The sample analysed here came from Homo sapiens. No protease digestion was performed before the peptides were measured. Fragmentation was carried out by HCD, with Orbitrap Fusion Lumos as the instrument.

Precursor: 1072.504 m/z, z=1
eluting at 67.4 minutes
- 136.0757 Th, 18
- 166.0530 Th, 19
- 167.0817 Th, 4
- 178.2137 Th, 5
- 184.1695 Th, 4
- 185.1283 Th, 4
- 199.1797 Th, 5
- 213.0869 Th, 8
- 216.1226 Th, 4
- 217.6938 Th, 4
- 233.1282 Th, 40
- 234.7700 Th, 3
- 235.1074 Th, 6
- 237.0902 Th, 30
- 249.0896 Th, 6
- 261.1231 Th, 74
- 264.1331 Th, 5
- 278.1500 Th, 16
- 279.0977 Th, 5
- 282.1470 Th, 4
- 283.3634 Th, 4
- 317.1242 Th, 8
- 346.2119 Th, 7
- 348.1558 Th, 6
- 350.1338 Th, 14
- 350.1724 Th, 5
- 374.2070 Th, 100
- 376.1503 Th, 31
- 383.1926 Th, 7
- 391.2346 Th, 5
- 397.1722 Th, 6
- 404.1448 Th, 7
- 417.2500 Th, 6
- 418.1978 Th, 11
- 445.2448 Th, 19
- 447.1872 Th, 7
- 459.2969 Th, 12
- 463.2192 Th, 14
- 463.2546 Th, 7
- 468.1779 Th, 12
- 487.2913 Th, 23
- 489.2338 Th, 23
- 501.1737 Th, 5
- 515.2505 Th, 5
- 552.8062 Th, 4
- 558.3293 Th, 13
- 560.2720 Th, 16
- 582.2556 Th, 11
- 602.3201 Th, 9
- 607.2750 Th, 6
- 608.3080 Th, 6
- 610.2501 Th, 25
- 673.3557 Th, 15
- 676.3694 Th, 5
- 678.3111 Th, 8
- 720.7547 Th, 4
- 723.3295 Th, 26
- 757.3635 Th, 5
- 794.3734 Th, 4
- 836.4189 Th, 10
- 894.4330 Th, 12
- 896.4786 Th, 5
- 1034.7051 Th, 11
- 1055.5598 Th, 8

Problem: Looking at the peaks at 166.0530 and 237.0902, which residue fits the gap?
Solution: The gap comes to 71.0372. The residue that fits is alanine (A), residue mass 71.0371.

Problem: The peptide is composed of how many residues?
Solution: Residue count: 9.

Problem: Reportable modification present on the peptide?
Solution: Yes. The peptide carries the following: oxidation on M9.

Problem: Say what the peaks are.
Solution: 166.0530: y1 | 237.0902: y2 | 350.1724: y3 | 463.2546: y4 | 235.1074: b2 | 350.1338: b3 | 447.1872: b4 | 610.2501: b5 | 723.3295: b6 | 836.4189: b7 | 445.2448: y4-H2O | 582.2556: a5 | 374.2070: int(PYL) | 376.1503: int(YDP) | 487.2913: int(PYLI) | 489.2338: int(DPYL) | 558.3293: int(PYLIA) | 136.0757: imm Y

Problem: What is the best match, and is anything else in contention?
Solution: AYDPYLIAM[+15.9949], probability 99%

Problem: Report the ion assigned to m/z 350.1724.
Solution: m/z: 350.1724 | Ion: y3 | Description: the last 3 residues (IAM), charge 1+

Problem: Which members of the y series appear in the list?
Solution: y1, y2, y3 and y4.

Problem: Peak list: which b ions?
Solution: b2, b3, b4, b5, b6 and b7.